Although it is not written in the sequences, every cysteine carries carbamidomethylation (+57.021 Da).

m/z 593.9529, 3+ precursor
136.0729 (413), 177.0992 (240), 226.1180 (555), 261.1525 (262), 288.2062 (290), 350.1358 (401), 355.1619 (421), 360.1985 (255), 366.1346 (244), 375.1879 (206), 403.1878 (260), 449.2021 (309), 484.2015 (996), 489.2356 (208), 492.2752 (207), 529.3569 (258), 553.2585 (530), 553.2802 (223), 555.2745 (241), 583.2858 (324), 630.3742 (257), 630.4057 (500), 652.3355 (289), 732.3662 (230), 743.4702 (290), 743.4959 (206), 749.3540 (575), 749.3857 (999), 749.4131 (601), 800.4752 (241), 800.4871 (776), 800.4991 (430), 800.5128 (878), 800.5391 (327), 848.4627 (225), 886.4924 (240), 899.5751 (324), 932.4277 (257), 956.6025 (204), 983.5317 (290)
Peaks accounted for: 749.3857 = y6, 484.2015 = int PQEE, 553.2585 = y4, 355.1619 = int PQE, 136.0729 = imm(Y), 350.1358 = b3, 449.2021 = b4, 652.3355 = y5, 261.1525 = y2, 732.3662 = y6-NH3, 848.4627 = y7, 489.2356 = int PVYE, 375.1879 = y6++
Leading candidate: EGYVPQEEVPVYENK
Posterior probability: 99%
Alternative assignments: none
PTMs: none
Chemical formula: C80H118N18O28
Precursor mass error: +0.3 ppm
Share of listed intensity explained: 37%
Cleavages seen: 7 of 14
Protein match: Partner of Y14 and mago (PYM1, Q9BRP8)
Residues: 34-48
Organism: Homo sapiens
Neutral mass: 1778.837 Da
Stretches of unproven order: E1-Y3, P5-E8, Y12-E13, N14-K15

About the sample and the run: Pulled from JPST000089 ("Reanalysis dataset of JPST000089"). Species sampled: Homo sapiens. Fibroblast protein digest analysed without prefractionation on a 2 m monolithic silica C18 capillary column, TripleTOF 5600; searched with ProteinPilot, X!Tandem and Comet against UniProt/Swiss-Prot human, 1% FDR by target-decoy. Enzyme used for proteolysis: trypsin. The mass spectrometer was TripleTOF 5600.